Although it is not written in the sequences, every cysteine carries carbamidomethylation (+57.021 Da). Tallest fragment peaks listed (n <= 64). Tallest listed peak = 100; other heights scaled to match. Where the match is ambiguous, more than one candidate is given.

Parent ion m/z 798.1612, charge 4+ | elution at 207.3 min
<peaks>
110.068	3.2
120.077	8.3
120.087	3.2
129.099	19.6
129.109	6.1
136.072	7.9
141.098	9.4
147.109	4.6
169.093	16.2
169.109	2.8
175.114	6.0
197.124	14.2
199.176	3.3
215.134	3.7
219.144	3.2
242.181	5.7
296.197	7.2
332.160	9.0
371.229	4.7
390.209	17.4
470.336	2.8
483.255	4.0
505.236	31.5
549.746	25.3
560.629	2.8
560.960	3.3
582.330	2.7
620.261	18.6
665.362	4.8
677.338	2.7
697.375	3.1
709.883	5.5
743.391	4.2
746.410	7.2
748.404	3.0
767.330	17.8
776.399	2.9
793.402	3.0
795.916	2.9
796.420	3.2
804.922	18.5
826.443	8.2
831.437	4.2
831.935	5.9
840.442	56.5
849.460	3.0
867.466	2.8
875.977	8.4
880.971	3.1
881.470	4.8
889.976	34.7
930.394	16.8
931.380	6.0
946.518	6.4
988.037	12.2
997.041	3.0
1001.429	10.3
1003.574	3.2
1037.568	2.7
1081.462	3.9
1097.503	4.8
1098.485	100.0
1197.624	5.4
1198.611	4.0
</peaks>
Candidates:
1. LKETAEAFLGHPVTNAVITVPAYFN[Deamidated]DSQR (secure)
Modified residues: deamidation on N25
Molecular formula: C144H221N37O45
Bonds covered: 16 of 28
Protein match: Heat shock 70 kDa protein 1-like (HSPA1L, P34931)
Organism: Homo sapiens
Observed mass: 3188.616 Da
Order taken from the database: L1-E3, T4-A7, F8-H11, P12-V13, T14-N15, S27-R29
Marked peaks: y3 at 390.209 | y4 at 505.236 | y5 at 620.261 | y6 at 767.330 | y7 at 930.394 | y8 at 1001.429 | y9 at 1098.485 | y9++ at 549.746 | b3 at 371.229 | b7 at 743.391 | b11 at 1197.624 | b13++ at 697.375 | b15++ at 804.922 | b16++ at 840.442 | b16+++ at 560.629 | b17++ at 889.976 | b18++ at 946.518 | b19++ at 997.041 | y9-NH3 at 1081.462 | b15-H2O++ at 795.916 | b16-H2O++ at 831.437 | b16-NH3++ at 831.935 | b17-H2O++ at 880.971 | b19-H2O++ at 988.037 | b20-H2O++ at 1037.568 | internal PAY at 332.160 | internal PVTNA at 483.255 | b16+++ isotope at 560.960 | b15-H2O++ isotope at 796.420 | b17-H2O++ isotope at 881.470

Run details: Taxonomy: Homo sapiens. The sample: material: ejaculated spermatozoa. Digestion: trypsin. These are HCD spectra.